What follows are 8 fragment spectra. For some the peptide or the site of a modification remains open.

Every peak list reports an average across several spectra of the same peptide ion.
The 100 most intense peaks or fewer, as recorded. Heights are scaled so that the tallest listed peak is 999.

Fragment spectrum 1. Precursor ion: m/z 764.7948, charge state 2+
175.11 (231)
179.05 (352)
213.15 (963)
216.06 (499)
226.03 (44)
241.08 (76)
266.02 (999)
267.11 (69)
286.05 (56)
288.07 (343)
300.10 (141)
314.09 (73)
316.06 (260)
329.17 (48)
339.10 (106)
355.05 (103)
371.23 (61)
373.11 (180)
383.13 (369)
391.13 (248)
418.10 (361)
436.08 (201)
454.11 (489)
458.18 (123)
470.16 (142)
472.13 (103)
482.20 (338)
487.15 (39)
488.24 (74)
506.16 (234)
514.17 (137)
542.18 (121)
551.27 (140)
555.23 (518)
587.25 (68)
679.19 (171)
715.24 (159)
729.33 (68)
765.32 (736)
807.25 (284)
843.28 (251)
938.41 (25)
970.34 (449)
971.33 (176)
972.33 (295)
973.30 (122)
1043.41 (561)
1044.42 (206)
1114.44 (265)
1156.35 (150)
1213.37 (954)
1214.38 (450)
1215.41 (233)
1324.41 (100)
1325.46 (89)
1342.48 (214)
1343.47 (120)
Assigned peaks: y1 at 175.11, a2 at 288.07, b2 at 316.06, b3-H2O at 355.05, b3 at 373.11, y3 at 391.13, y4-H2O at 488.24, y4 at 506.16, b5-NH3 at 542.18, y7 at 807.25, y8 at 970.34, y8 13C at 971.33, y10 at 1156.35, y11 at 1213.37, y11 13C at 1214.38, y12-H2O at 1324.41, y12 at 1342.48, y12 13C at 1343.47
What it could be: {"WEGGEYEGDDESR": "very strong, 99%"}

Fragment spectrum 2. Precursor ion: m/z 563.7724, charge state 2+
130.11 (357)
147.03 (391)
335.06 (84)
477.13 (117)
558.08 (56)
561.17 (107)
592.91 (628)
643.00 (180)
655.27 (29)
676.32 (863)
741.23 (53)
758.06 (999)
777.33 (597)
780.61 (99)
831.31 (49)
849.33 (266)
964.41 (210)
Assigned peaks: y5-NH3 at 558.08, y6 at 676.32, y7 at 777.33, y8-NH3 at 831.31
What it could be: {"YDATTVTEAR": "weak, 60%", "other": "weak, 40%"}

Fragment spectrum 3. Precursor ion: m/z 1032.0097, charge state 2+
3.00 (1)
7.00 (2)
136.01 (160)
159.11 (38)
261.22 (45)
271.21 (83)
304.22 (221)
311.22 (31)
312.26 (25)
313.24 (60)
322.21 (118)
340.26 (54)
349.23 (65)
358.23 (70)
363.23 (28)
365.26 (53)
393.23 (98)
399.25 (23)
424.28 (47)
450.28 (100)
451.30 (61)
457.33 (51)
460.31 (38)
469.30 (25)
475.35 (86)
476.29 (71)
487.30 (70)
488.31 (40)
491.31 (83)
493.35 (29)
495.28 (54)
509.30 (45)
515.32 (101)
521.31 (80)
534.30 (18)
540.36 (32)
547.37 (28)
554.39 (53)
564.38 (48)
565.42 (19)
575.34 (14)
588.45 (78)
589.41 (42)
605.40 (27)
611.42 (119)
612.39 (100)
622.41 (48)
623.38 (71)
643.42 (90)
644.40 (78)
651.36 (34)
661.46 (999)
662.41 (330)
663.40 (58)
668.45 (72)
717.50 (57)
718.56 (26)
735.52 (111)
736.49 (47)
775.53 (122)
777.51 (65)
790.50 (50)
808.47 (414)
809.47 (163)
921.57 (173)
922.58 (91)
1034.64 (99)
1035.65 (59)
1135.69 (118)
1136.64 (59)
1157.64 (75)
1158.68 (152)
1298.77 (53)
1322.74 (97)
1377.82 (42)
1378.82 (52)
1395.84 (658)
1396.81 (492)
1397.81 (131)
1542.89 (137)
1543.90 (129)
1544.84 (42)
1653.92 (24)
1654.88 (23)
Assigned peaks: b3-H2O at 304.22, b3 at 322.21, y3 at 349.23, a4 at 365.26, b4 at 393.23, y4 at 450.28, a5 at 493.35, b5 at 521.31, y5-NH3 at 547.37, y5 at 564.38, y5 13C at 565.42, y6-H2O at 643.42, b6-NH3 at 651.36, y6 at 661.46, y6 13C at 662.41, b6 at 668.45, y7-H2O at 790.50, y7 at 808.47, y7 13C at 809.47, y8 at 921.57, y8 13C at 922.58, y9 at 1034.64, y9 13C at 1035.65, y10 at 1135.69, y10 13C at 1136.64, y11 at 1298.77, y12-H2O at 1377.82, y12-NH3 at 1378.82, y12 at 1395.84, y12 13C at 1396.81, y13 at 1542.89, y13 13C at 1543.90, y14-NH3 at 1653.92, y14-NH3 13C at 1654.88
What it could be: {"YSAAQFPYTLLFPNTSDK": "very strong, 99%"}

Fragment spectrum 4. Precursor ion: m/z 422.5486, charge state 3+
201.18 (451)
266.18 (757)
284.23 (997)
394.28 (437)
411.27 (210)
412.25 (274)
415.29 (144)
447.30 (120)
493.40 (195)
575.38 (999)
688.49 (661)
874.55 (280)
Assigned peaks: y2-H2O at 266.18, y2 at 284.23, y3-H2O at 394.28, y3 at 412.25, y7-H2O++ at 493.40, y4 at 575.38, y5 at 688.49, y6 at 874.55
What it could be: {"YVEWLYQHK": "very strong, 99%"}

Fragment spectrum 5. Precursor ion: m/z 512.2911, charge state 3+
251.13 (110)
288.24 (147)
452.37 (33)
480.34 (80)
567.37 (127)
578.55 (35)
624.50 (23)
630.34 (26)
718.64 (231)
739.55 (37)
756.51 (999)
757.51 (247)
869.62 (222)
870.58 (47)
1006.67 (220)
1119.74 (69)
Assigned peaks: y2 or b3 at 288.24, y12++ at 718.64, y6-NH3 at 739.55, y6 at 756.51, y6 13C at 757.51, y7 at 869.62, y7 13C at 870.58, y8 at 1006.67, y9 at 1119.74
What it could be: {"VSTQLHIPLEELR": "very strong, 99%"}

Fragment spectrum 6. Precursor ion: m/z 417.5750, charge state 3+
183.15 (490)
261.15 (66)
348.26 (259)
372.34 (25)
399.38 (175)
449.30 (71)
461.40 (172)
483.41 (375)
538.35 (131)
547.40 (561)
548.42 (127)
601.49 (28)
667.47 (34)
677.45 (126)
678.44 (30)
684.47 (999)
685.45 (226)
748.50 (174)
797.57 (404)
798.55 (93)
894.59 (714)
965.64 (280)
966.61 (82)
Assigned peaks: y7++ at 399.38, y9++ at 483.41, y5 at 547.40, y5 13C at 548.42, y6-NH3 at 667.47, y6 at 684.47, y6 13C at 685.45, y7 at 797.57, y7 13C at 798.55, y8 at 894.59, y9 at 965.64, y9 13C at 966.61
What it could be: {"VSVAPLHLESAK": "strong, 90%"}

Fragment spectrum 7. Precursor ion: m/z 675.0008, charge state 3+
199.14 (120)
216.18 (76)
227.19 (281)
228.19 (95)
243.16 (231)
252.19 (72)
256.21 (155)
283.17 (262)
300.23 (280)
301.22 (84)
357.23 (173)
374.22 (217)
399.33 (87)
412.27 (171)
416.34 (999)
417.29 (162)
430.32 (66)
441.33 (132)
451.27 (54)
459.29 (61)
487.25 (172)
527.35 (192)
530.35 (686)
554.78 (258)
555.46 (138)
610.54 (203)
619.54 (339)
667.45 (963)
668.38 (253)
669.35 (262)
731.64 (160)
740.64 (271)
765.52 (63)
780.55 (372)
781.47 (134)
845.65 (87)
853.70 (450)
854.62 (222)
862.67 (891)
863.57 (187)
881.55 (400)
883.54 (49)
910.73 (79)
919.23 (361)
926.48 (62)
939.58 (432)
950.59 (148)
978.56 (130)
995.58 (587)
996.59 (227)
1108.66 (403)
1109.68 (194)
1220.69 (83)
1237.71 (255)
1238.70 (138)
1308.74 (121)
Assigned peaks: b2 at 300.23, y4-NH3 at 399.33, y4 at 416.34, y4 13C at 417.29, y8++ at 441.33, y12+++ at 451.27, y5 at 530.35, y10++ at 554.78, y11-H2O++ at 610.54, y11++ at 619.54, y6 at 667.45, y6 13C at 668.38, precursor-H2O+++ at 669.35, y13-H2O++ at 731.64, y13++ at 740.64, y7 at 780.55, y7 13C at 781.47, y15++ at 862.67, y8 or b15++ at 881.55, y16-NH3++ at 910.73, y16++ at 919.23, y9-NH3 at 978.56, y9 at 995.58, y9 13C at 996.59, y10 at 1108.66, y10 13C at 1109.68, y11-NH3 at 1220.69, y11 at 1237.71, y11 13C at 1238.70
What it could be: {"WLEDELELNTLHNPGSR": "very strong, 99%"}

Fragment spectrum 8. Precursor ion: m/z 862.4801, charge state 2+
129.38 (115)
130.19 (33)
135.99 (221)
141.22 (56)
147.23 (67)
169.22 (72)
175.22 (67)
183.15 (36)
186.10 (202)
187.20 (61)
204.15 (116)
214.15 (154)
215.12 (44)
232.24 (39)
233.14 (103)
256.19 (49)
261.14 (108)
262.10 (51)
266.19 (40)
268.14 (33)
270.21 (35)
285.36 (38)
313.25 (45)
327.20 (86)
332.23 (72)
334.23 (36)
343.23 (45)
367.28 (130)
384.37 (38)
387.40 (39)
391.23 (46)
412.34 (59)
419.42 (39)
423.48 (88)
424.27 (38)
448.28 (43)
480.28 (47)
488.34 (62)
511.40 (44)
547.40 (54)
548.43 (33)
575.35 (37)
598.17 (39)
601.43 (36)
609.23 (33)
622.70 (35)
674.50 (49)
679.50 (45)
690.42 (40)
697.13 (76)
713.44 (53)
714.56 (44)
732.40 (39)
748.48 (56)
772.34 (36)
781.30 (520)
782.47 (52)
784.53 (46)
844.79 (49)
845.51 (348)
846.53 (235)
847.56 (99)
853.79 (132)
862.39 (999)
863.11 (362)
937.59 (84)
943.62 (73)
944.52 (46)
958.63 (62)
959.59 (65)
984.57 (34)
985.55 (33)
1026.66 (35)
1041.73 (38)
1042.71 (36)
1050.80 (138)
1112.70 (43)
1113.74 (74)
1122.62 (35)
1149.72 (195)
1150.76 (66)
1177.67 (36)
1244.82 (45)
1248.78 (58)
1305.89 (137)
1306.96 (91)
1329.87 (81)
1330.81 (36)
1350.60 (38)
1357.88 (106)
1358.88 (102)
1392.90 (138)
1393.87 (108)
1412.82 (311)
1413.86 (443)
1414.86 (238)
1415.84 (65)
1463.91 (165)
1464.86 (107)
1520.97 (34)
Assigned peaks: y1 at 147.23, y2-H2O at 186.10, y2 at 204.15, a2 at 233.14, b2 at 261.14, b3 at 332.23, y3 at 367.28, a4 at 391.23, b4 at 419.42, a5 at 448.28, y4 at 480.28, a6 at 547.40, b6 at 575.35, b7 at 674.50, b13++ at 679.50, y13++ at 697.13, y14++ at 732.40, y15++ or y7 at 781.30, precursor-H2O++ at 853.79, y8 at 937.59, b9 at 943.62, b9 13C at 944.52, y9 at 1050.80, y10 at 1149.72, y10 13C at 1150.76, b12 at 1244.82, y11 at 1248.78, y12 at 1305.89, y12 13C at 1306.96, a13 at 1329.87, b13 at 1357.88, b13 13C at 1358.88, y13 at 1392.90, y13 13C at 1393.87, y14 at 1463.91, y14 13C at 1464.86, b14 at 1520.97
What it could be: {"YPASGVVLRPGFIYGK": "very strong, 99%"}

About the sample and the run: The sample was sourced from Zea mays. Fragmentation technique: HCD. Fragments were measured at unit resolution, so match them within 0.5 m/z.